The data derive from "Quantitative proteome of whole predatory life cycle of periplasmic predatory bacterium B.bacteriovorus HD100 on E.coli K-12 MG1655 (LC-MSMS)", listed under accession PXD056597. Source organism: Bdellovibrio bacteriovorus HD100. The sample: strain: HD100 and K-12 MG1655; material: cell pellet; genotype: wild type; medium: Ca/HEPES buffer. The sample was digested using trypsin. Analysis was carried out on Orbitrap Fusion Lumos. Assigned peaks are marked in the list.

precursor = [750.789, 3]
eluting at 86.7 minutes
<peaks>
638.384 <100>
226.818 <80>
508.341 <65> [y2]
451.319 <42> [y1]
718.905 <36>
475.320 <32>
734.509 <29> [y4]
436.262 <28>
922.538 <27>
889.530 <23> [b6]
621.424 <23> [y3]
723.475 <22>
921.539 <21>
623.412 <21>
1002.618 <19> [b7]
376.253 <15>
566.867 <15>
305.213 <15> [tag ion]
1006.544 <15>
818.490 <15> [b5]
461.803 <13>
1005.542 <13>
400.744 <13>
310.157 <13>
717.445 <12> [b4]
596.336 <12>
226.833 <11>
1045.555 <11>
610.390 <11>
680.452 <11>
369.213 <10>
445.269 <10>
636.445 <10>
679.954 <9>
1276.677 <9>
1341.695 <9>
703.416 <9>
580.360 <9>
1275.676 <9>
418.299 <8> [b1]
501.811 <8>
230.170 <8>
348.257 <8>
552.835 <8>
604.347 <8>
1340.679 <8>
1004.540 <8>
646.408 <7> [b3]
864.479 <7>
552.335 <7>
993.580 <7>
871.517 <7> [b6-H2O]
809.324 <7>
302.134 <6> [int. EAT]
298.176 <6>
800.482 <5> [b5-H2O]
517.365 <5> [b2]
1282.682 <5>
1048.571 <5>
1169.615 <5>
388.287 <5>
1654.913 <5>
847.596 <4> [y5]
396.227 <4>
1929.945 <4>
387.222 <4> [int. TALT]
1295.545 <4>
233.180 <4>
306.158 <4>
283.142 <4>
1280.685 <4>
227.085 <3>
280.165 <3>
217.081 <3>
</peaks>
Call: [+304.2071]-IVEATALTDGQILIGK[+304.2071] [very high]
Formula: C89[13C]14H178N20[15N]4O30; Calculated mass: 2249.3492 Da; Bonds covered: 12 of 15; Precursor neutral mass: 2249.345 Da; Residues whose order the peaks leave open: T8-Q11